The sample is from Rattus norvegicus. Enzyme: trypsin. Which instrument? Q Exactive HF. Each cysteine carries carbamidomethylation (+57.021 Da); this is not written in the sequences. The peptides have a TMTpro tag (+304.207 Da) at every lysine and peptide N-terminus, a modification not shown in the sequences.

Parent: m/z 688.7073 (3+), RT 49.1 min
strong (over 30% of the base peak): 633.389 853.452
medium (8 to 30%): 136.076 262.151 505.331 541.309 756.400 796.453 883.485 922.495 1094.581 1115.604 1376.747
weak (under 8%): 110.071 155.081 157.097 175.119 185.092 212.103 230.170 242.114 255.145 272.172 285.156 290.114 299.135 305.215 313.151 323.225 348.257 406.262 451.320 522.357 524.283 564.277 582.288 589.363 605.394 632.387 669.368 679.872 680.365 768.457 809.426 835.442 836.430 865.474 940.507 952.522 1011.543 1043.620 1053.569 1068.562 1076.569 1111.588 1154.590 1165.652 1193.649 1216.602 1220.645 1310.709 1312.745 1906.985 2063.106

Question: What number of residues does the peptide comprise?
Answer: The peptide has 18 residues.

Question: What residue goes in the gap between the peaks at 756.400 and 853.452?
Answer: The interval measures 97.052 and matches proline (P), residue mass 97.053.

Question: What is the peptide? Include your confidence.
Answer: TVQYSGATVPSGAPATPR
Confidence in the match: 99%
Other candidates: none

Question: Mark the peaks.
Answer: [(175.12, "y1"), (272.17, "y2"), (541.31, "y5"), (669.37, "y7"), (756.40, "y8"), (853.45, "y9"), (952.52, "y10"), (1053.57, "y11"), (406.26, "b1"), (505.33, "b2"), (633.39, "b3"), (796.45, "b4"), (883.49, "b5"), (940.51, "b6"), (1011.54, "b7"), (255.15, "y2-NH3"), (524.28, "y5-NH3"), (262.15, "y5-H2O^2"), (835.44, "y9-H2O"), (836.43, "y9-NH3"), (865.47, "b5-H2O"), (922.50, "b6-H2O"), (1094.58, "b8-H2O"), (1193.65, "b9-H2O"), (605.39, "a3"), (768.46, "a4"), (157.10, "int. PS-CO"), (185.09, "int. PS"), (242.11, "int. PSG"), (313.15, "int. PSGA"), (136.08, "Y immonium"), (305.22, "whole tag")]

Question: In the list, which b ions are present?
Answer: b1, b2, b3, b4, b5, b6 and b7.

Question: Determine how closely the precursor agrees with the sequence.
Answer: By calculation the m/z is 688.7063, which means an error of +1.4 ppm.